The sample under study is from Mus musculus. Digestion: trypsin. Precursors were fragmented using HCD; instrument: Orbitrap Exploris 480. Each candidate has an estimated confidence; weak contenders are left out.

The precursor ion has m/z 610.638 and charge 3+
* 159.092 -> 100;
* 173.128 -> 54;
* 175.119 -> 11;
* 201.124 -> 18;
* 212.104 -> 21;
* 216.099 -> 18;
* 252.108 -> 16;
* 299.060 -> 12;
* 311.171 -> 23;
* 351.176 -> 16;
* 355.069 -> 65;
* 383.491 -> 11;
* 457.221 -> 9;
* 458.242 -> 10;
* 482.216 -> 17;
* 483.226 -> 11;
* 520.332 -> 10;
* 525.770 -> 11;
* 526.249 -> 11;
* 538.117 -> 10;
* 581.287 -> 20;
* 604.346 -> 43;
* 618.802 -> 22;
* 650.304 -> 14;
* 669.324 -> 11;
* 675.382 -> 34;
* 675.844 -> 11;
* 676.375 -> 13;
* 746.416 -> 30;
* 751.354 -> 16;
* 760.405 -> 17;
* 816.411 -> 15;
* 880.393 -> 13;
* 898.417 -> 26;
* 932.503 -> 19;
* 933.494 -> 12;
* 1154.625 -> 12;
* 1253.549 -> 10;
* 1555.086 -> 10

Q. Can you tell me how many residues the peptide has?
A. 16 residues.

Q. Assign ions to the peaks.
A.
  604.346 y5
  675.382 y6 +A
  746.416 y7 +A
  932.503 y8 +W
  252.108 b2 +HN
  351.176 b3 +V
  482.216 b4 +M
  581.287 b5 +V
  898.417 b8 +STE
  458.242 y8-NH3++
  650.304 b6-H2O
  751.354 b7-H2O
  880.393 b8-H2O
  212.104 internal-PN
  311.171 internal-PNV
  159.092 immonium W

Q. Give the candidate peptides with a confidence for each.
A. HNVMVSTEWAAPNVFK
Conf.: 99%

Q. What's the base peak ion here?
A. That's immonium W at m/z 159.092, in other words the immonium ion of tryptophan.

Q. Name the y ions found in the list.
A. y5, y6, y7 and y8.